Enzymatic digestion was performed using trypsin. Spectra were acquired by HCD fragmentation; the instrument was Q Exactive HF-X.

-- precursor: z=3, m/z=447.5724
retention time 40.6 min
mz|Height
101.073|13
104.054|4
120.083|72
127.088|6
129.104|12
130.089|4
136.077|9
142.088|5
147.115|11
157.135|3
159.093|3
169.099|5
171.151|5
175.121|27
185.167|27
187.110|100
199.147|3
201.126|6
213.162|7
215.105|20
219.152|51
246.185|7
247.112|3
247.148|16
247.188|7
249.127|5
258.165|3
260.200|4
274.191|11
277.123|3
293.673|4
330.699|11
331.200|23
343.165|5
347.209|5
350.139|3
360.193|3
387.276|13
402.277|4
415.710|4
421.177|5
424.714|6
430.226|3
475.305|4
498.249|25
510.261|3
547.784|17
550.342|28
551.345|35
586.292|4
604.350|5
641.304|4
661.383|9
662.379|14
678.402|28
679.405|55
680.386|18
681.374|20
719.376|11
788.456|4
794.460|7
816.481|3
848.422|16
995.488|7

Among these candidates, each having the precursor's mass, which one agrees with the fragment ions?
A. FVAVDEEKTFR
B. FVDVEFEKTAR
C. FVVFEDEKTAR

C: FVVFEDEKTAR. Compare the matched b and y ions: 5 for A, 6 for B and 12 for C.

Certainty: 0.99
Fragment annotation:
mz,ion
120.083,imm. F
175.121,y1
219.152,a2
247.148,b2
293.673,y5-18(2+)
347.209,y3
360.193,y6(2+)
415.710,y7-18(2+)
424.714,y7(2+)
475.305,y4
498.249,y8(2+)
547.784,y9(2+)
604.350,y5
719.376,y6
848.422,y7
995.488,y8